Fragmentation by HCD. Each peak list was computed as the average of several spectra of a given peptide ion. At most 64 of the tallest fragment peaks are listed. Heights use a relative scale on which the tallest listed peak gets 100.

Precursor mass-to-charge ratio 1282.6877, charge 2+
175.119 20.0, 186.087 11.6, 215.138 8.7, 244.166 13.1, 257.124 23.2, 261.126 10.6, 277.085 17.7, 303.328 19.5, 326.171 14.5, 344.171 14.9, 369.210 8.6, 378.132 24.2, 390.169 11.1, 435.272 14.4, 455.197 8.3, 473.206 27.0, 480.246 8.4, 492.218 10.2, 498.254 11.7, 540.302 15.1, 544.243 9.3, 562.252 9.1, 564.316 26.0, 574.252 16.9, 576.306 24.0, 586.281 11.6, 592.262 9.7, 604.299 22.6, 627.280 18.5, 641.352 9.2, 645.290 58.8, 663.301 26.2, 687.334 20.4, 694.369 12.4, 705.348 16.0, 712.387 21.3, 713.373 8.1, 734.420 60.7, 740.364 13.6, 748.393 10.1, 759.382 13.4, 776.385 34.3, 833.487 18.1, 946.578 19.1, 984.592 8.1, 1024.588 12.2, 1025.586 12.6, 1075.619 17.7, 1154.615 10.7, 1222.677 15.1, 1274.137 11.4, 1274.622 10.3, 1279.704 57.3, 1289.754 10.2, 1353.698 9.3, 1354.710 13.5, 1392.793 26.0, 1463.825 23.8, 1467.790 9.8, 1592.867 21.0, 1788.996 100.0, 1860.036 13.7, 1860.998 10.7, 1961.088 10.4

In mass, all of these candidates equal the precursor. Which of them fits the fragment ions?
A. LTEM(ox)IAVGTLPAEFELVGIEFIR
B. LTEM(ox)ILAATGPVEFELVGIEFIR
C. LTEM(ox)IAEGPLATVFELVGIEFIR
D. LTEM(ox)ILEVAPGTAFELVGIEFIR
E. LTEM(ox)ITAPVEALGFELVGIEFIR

E: LTEM(ox)ITAPVEALGFELVGIEFIR.

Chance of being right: 0.99
Fragment assignments:
1788.996	y16
734.420	y6
1279.704	y11
776.385	b7
473.206	b4-H2O
1392.793	y12
564.316	y4
378.132	int TEM(ox)
576.306	a5
1463.825	y13
604.299	b5
712.387	b7-CH4SO
1592.867	y14
687.334	b6-H2O
175.119	y1
946.578	y8
833.487	y7
277.085	int EM(ox)
1075.619	y9
705.348	b6
1222.677	y10
540.302	b5-CH4SO
326.171	b3-H2O
435.272	y3
1860.036	y17
586.281	b5-H2O
390.169	int EM(ox)I
261.126	int M(ox)I
1961.088	y18
748.393	a7
641.352	b6-CH4SO
215.138	b2
369.210	int TAPV